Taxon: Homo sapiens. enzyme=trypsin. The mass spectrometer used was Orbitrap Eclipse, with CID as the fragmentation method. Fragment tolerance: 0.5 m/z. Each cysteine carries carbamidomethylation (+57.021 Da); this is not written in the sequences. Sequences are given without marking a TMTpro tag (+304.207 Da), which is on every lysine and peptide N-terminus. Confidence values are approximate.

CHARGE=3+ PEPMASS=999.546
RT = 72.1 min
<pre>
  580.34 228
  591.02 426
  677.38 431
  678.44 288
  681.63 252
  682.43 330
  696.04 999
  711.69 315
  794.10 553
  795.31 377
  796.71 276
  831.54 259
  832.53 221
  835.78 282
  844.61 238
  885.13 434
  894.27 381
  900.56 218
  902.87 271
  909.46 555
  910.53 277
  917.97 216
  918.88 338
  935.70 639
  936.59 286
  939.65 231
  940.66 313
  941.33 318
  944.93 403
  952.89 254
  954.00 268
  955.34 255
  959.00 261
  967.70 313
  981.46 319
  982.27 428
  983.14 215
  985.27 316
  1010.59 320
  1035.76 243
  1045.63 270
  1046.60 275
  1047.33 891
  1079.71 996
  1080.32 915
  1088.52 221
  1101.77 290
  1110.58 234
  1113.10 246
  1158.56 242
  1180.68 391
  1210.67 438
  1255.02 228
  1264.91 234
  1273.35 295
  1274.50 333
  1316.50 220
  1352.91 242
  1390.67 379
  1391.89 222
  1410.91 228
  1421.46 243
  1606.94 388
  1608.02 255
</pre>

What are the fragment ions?
y2 at 580.34 | y5 at 909.46 | y6 at 1010.59 | y8 at 1210.67 | y10 at 1410.91 | y12 at 1606.94 | b7 at 1180.68 | b7++ at 591.02 | b9 at 1390.67 | b9++ at 696.04 | b11++ at 794.10 | b12++ at 844.61 | b13++ at 894.27 | b14++ at 944.93 | b17++ at 1101.77 | b18++ at 1158.56 | b13-H2O++ at 885.13 | b14-H2O++ at 935.70 | b16-H2O++ at 1035.76 | a3 at 682.43 | y5 isotope at 910.53 | y12 isotope at 1608.02

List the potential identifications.
1. EIYFHGEPIPVTVTVTNNTEK: 0.99

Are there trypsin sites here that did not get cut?
No, none.

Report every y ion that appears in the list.
y2, y5, y6, y8, y10 and y12.

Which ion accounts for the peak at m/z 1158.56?
The peak at m/z 1158.56 comes from b18++, that is, the first 18 residues (EIYFHGEPIPVTVTVTNN), charge 2+.

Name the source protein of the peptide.
S-arrestin (SAG, P10523), residues 216 to 236.